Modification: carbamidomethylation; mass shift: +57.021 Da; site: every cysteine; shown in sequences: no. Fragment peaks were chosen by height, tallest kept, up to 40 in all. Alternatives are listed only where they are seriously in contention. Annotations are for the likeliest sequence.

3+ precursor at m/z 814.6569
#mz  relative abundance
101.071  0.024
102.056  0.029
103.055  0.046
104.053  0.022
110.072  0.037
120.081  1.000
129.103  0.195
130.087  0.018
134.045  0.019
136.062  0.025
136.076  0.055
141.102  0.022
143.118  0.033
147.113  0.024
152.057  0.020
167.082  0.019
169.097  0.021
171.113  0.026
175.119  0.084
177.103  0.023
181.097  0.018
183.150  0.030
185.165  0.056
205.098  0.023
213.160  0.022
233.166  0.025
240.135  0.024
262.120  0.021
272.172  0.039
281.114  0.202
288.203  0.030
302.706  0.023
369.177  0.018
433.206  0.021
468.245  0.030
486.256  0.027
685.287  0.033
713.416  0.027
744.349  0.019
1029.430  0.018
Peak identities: 102.06 [a1], 104.05 [imm M], 120.08 [imm F], 134.05 [y1], 143.12 [int(GL-CO)], 171.11 [int(GL)], 177.10 [int(GF-CO)], 205.10 [int(GF)], 262.12 [int(GFG)], 281.11 [y2], 369.18 [b3-H2O], 433.21 [y4-H2O], 468.25 [b4-H2O], 486.26 [b4], 744.35 [b6]
Call: EEKVEEKEES[Phospho]DEDMGFGLFD
Certainty: possible, 60%
Runners-up: anything else (possible, 40%)

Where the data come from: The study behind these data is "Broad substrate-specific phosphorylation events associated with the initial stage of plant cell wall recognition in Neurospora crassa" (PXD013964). The sample was obtained from Neurospora crassa. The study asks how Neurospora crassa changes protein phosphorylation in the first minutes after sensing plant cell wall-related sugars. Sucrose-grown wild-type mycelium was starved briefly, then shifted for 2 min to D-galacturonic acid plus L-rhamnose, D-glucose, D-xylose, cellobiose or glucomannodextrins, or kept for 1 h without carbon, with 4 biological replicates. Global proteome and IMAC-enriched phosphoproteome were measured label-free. Conditions of this sample: strain: FGSC 2489; genotype: wild type; medium: Vogel's salts, pre-grown on 2% sucrose; treatment: D-xylose; dose: 2 mM; time: 2 minute; extract: IMAC phosphopeptide enrichment. Cleavage enzyme: trypsin. Acquired on Q Exactive.